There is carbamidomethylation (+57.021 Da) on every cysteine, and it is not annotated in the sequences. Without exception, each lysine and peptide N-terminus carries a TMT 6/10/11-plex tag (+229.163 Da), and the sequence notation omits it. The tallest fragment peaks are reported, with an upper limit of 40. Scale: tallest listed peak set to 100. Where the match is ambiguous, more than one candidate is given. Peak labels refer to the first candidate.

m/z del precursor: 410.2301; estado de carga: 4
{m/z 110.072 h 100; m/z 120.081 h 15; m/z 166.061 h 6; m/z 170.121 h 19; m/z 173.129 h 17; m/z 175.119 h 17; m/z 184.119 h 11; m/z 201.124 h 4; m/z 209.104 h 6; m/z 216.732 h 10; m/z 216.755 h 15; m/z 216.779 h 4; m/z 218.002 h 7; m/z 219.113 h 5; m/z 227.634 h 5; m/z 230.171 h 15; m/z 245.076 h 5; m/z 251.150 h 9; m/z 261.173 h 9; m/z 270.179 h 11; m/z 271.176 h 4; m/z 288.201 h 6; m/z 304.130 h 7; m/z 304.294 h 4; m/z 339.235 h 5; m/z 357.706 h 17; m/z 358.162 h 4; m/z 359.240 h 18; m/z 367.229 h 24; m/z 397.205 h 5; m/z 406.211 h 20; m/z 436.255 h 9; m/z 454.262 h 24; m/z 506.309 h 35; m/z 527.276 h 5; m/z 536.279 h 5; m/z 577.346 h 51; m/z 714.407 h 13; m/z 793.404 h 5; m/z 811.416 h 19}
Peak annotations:
175.119	y1 +R
288.201	y2 +I
359.240	y3 +A
506.309	y4 +F
577.346	y5 +A
714.407	y6 +H
357.706	y6^2+
536.279	y9^2+ +EDI
367.229	b1 +H
184.119	b1^2+
454.262	b2 +S
227.634	b2^2+
811.416	b5 +IED
406.211	b5^2+
271.176	y2-NH3
527.276	y9-H2O^2+
436.255	b2-H2O
793.404	b5-H2O
397.205	b5-H2O^2+
339.235	a1
173.129	internal SI-CO
201.124	internal SI
209.104	internal HA
219.113	internal AF
245.076	internal ED
251.150	internal IH
358.162	internal IED
110.072	imm. H
120.081	imm. F
230.171	tag ion
Suggested sequence: HSIEDIHAFAIR
ID confidence: 0.99
Precursor error: +1.5 ppm
Bonds covered: 10 of 11
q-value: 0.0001
Protein: Family with sequence similarity 114, member A2 (Fam114a2, A0ABK0LAK6)
Taxon: Rattus norvegicus

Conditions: Derived from Rattus norvegicus. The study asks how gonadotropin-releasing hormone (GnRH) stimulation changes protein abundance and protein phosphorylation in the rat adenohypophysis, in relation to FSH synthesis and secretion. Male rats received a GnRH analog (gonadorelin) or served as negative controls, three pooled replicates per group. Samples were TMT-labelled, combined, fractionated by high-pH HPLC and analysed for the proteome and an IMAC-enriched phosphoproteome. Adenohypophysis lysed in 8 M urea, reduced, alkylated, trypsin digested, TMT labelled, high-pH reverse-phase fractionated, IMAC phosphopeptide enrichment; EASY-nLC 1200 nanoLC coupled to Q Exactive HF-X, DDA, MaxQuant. Conditions of this sample: material: adenohypophysis; multiplexed conditions: negative control and GnRH (gonadorelin) treated. The digest was prepared with trypsin. Dissociation method: HCD.